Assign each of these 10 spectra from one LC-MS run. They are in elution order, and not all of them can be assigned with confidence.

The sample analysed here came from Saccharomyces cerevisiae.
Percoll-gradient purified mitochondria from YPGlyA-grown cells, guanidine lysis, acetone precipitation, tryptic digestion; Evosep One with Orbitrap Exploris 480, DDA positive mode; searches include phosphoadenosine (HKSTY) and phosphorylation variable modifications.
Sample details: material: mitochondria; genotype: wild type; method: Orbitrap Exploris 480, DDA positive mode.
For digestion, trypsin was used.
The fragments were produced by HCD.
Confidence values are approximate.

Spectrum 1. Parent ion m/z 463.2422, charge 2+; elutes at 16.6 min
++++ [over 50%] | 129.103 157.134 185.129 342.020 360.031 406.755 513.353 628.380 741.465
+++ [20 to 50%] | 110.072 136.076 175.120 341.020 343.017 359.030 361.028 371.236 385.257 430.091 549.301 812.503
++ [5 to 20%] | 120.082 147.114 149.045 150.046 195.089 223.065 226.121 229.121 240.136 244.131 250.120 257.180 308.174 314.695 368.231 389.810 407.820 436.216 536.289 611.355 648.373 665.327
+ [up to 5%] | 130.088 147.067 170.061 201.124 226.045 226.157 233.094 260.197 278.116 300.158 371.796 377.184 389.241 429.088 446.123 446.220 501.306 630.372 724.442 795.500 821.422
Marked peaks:
| m/z | ion |
|---|---|
| 175.120 | y_1 +R |
| 436.216 | y_4 +SSS |
| 549.301 | y_5 +L |
| 648.373 | y_6 +V |
| 278.116 | b_2 +NY |
| 377.184 | b_3 +V |
| 250.120 | a_2 |
| 136.076 | Y immonium |
Peptide: NYVLSSSR - low
Observed mass: 924.470 Da

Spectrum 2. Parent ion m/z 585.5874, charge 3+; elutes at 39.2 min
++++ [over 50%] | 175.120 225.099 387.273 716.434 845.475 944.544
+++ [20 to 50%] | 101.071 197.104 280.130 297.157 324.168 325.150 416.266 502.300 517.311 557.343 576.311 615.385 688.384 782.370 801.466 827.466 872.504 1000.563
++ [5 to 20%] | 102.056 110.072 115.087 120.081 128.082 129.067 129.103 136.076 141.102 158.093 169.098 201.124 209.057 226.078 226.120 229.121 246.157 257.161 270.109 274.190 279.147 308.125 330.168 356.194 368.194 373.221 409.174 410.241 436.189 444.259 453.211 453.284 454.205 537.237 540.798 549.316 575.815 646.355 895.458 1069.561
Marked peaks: no assignments
Peptide: no reliable match
Observed mass: 1753.740 Da

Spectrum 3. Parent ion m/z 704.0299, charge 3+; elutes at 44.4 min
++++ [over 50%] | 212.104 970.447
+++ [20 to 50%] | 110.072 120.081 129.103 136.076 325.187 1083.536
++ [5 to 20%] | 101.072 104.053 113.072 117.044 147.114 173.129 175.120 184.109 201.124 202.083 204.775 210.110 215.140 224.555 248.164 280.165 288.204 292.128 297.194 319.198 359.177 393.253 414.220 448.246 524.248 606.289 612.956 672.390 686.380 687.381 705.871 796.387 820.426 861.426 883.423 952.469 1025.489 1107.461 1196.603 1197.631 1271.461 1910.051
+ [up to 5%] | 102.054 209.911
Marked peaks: no assignments
Peptide: not identified
Observed mass: 2109.068 Da

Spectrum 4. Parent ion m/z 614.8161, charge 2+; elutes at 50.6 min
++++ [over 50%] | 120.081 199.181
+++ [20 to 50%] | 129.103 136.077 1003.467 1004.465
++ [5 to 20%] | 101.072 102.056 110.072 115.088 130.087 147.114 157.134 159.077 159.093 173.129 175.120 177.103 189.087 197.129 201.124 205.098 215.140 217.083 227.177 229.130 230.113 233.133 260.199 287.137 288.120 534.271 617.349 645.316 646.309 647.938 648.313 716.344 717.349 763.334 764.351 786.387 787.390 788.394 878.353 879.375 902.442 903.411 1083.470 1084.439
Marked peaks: no assignments
Peptide: unidentified
Observed mass: 1227.618 Da

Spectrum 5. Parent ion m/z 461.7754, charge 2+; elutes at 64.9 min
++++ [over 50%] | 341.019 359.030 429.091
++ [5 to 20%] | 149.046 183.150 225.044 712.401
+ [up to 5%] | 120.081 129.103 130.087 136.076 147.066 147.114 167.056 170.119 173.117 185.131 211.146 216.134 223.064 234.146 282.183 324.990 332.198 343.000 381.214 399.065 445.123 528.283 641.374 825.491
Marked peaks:
| m/z | ion |
|---|---|
| 147.114 | y_1 +K |
| 234.146 | y_2 +S |
| 381.214 | y_3 +F |
| 528.283 | y_4 +F |
| 641.374 | y_5 +L |
| 712.401 | y_6 +A |
| 825.491 | y_7 +L |
| 211.146 | b_2 +PL |
| 282.183 | b_3 +A |
| 129.103 | y_1-18 |
| 130.087 | y_1-17 |
| 216.134 | y_2-18 |
| 183.150 | a_2 |
| 120.081 | F immonium |
Peptide: PLALFFSK - fairly high
Cleavages seen: 7 of 7; Observed mass: 921.536 Da

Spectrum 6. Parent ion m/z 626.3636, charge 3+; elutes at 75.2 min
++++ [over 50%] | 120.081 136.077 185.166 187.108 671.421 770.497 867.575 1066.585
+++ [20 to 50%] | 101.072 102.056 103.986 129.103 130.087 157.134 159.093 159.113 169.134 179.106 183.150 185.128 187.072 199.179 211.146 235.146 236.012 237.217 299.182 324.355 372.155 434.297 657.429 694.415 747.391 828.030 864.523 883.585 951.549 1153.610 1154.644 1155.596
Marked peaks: no assignments
Peptide: unassigned
Observed mass: 1876.069 Da

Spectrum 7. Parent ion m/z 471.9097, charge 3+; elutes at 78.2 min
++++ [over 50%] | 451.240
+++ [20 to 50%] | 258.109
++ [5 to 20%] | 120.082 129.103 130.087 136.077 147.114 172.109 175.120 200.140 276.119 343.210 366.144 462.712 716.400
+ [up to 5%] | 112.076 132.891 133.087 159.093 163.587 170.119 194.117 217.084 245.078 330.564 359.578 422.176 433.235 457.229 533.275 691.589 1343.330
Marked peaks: no assignments
Peptide: unknown
Observed mass: 1412.707 Da

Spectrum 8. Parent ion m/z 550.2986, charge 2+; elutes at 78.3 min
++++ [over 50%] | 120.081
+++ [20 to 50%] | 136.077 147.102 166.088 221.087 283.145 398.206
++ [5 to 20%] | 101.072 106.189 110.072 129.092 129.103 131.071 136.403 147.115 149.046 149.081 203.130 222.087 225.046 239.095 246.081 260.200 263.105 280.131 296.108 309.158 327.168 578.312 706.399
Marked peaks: no assignments
Peptide: unidentified
Observed mass: 1098.583 Da

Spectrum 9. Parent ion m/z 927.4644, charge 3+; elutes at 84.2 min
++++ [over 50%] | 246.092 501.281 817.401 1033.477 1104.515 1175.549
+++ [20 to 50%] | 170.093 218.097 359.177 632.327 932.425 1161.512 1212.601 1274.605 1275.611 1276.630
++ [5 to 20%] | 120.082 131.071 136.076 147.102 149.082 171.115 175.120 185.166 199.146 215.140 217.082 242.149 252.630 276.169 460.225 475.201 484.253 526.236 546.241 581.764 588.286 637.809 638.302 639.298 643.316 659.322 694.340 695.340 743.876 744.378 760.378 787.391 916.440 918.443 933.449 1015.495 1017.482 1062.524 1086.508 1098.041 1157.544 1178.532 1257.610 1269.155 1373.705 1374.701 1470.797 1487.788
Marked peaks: no assignments
Peptide: not identified
Observed mass: 2779.371 Da

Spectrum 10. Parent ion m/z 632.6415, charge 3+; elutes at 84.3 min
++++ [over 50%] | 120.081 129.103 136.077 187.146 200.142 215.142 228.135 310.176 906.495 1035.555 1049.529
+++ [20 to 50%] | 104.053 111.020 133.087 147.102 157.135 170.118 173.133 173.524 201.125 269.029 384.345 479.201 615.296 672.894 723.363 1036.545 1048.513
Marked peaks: no assignments
Peptide: unknown
Observed mass: 1894.903 Da